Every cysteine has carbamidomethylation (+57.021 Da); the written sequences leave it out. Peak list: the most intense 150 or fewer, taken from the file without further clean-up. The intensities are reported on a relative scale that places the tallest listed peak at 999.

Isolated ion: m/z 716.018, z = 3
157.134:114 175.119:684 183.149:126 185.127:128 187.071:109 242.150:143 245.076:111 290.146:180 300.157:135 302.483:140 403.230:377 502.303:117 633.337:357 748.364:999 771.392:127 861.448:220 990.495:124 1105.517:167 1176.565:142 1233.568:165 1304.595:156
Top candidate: LADTAEAVAAGADEIDMVIDR
P(correct): 99%
Theoretical neutral mass: 2145.0260 Da
Share of listed intensity explained: 94%
Precursor neutral mass: 2145.032 Da
Fragment ions:
m/z 175.119: y1
m/z 290.146: y2
m/z 403.230: y3
m/z 502.303: y4
m/z 633.337: y5
m/z 748.364: y6
m/z 861.448: y7
m/z 990.495: y8
m/z 1105.517: y9
m/z 1176.565: y10
m/z 1233.568: y11
m/z 1304.595: y12
m/z 185.127: b2
m/z 300.157: b3
m/z 771.392: b8
m/z 157.134: a2
m/z 187.071: int(AD)
m/z 242.150: int(AVA)
m/z 245.076: int(DE)

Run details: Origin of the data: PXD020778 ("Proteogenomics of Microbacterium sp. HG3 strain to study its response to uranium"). In terms of species, the sample is from Microbacterium sp. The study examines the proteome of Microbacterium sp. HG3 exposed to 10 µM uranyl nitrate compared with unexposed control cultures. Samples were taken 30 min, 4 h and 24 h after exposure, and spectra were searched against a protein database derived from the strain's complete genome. The sample: strain: HG3. Protease for the digest: trypsin. The peptides were measured on Q Exactive HF.